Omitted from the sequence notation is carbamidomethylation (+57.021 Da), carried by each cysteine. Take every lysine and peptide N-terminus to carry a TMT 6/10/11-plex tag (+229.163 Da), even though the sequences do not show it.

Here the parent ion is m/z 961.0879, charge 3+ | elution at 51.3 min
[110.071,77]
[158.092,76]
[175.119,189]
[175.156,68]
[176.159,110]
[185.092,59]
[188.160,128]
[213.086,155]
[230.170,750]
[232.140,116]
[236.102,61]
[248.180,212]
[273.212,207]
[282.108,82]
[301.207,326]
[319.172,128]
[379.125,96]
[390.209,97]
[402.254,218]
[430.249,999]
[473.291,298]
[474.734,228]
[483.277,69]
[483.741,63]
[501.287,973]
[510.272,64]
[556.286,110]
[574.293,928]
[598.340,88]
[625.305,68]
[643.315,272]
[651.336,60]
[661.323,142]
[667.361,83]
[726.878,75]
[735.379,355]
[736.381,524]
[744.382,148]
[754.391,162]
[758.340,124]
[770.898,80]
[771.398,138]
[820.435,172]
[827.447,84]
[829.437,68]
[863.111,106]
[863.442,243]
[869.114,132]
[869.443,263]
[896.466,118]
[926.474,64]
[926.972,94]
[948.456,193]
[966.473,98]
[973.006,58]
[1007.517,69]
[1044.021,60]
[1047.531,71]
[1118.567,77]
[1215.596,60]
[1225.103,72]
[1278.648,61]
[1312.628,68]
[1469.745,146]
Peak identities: none made
Top candidate: no peptide assigned
Measured neutral mass: 2880.242 Da

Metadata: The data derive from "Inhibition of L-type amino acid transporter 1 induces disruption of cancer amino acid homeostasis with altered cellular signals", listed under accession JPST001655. The sample comes from Homo sapiens. Experimental condition: material: biliary tract cancer cells; strain: KKU-100; time: 30 min; extract: Fe(III)-IMAC phosphopeptide enrichment. Proteins were digested with trypsin. Instrument = Q Exactive.